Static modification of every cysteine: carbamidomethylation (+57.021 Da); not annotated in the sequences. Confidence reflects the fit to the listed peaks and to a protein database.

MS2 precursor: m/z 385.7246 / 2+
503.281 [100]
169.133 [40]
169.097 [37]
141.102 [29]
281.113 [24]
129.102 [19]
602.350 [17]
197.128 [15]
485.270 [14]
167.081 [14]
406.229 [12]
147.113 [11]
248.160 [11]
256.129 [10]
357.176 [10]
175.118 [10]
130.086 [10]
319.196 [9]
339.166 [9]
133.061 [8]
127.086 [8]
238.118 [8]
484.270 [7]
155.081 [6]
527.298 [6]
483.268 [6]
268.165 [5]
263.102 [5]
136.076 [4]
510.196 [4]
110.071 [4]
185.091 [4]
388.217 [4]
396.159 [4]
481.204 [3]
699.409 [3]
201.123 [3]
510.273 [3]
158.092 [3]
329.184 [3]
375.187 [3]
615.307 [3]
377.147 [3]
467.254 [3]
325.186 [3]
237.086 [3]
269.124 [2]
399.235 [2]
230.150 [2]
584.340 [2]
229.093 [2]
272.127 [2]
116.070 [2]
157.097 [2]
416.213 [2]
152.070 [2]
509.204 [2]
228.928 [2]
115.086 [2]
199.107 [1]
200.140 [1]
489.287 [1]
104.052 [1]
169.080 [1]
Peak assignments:
129.10: y1-18
130.09: y1-17
141.10: a2
147.11: y1
157.10: int. PS-28
167.08: int. PS-18
169.10: b2
169.13: int. PV-28
185.09: int. PS
197.13: int. PV
230.15: y2-18
238.12: int. PSA-18
248.16: y2
256.13: int. PSA
268.17: b3
319.20: y3
357.18: int. PSAT
388.22: y4-18
406.23: y4
485.27: y5-18
503.28: y5
584.34: y6-18
602.35: y6
699.41: y7
Likeliest peptide: APVPSATK - 99%
Mods: none
Formula: C34H59N9O11
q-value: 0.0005
Order not fixed by the main ion series: none

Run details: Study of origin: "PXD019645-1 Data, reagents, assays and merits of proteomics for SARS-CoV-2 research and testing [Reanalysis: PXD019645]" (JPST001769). The digesting enzyme was trypsin. Instrument | Orbitrap Fusion Lumos.